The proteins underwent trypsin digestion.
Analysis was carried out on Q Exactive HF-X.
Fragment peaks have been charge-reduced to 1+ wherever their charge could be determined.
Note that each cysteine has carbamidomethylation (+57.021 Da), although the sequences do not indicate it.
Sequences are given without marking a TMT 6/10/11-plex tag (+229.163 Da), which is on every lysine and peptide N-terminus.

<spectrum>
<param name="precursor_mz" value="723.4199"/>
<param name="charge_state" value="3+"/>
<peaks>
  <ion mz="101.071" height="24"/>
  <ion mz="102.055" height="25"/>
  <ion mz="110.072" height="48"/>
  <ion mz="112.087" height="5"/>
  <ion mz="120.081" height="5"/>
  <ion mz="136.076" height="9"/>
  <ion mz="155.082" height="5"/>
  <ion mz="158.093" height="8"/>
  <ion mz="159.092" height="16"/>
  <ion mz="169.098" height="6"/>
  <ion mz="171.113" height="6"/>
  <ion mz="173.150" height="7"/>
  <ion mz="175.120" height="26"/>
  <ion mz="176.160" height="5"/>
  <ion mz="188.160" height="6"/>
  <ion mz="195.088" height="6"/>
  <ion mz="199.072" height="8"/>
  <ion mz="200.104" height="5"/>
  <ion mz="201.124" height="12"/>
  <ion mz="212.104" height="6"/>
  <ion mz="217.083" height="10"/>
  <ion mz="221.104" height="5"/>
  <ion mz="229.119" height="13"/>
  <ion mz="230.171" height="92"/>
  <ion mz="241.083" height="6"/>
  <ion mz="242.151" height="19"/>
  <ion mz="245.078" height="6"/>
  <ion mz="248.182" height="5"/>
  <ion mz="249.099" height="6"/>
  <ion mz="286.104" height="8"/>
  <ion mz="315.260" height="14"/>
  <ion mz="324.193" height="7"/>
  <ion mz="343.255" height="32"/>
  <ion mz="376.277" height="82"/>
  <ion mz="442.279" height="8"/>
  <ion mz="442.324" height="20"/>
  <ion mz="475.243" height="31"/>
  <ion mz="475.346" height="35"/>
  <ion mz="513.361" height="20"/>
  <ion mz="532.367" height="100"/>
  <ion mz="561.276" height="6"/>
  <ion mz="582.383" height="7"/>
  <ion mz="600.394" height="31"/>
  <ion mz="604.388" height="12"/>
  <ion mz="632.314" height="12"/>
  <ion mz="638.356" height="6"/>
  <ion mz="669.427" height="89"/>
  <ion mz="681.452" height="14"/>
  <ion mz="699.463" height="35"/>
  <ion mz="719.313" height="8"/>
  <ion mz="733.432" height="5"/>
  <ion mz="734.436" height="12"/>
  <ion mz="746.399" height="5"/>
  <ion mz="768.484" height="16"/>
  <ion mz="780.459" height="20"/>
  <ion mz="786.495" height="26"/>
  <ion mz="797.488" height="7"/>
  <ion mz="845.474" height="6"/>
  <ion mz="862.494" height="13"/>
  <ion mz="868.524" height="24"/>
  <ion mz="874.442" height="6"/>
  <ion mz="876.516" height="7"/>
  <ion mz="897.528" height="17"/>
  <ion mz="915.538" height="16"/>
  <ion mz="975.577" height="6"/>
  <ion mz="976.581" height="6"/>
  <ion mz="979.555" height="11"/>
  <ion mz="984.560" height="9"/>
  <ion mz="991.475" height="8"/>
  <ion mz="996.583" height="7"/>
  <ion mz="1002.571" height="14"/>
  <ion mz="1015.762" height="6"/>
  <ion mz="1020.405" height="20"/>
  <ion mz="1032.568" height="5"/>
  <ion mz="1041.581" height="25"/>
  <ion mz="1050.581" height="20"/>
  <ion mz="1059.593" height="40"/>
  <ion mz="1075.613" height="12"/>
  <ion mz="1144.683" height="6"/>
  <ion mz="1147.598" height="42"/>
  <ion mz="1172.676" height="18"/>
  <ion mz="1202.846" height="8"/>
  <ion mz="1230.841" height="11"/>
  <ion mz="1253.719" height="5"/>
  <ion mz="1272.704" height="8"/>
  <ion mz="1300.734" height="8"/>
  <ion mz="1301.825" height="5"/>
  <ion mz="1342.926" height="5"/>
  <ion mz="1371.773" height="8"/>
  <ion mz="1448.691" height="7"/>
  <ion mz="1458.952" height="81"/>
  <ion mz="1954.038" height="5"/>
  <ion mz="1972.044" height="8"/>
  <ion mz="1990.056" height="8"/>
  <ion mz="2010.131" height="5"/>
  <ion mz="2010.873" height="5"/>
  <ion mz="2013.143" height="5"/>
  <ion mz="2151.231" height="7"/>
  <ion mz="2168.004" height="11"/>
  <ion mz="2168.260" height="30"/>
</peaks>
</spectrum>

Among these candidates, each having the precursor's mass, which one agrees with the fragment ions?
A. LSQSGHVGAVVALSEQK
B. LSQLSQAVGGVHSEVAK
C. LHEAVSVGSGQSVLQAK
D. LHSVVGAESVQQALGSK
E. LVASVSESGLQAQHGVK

LVASVSESGLQAQHGVK, labeled E.

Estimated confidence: 0.99
Assignments: 376.277 y1 | 475.346 y2 | 532.367 y3 | 669.427 y4 | 797.488 y5 | 868.524 y6 | 996.583 y7 | 1253.719 y10 | 343.255 b1 | 442.324 b2 | 513.361 b3 | 600.394 b4 | 699.463 b5 | 786.495 b6 | 915.538 b7 | 1002.571 b8 | 1059.593 b9 | 1172.676 b10 | 1300.734 b11 | 1371.773 b12 | 780.459 y5-17 | 979.555 y7-17 | 582.383 b4-18 | 681.452 b5-18 | 768.484 b6-18 | 897.528 b7-18 | 984.560 b8-18 | 1041.581 b9-18 | 315.260 a1 | 1144.683 a10 | 2168.260 prec | 171.113 int. VA | 195.088 int. HG | 199.072 int. SE-18 | 200.104 int. QA | 217.083 int. SE | 242.151 int. LQ | 101.071 immonium Q | 102.055 immonium E | 110.072 immonium H | 230.171 intact tag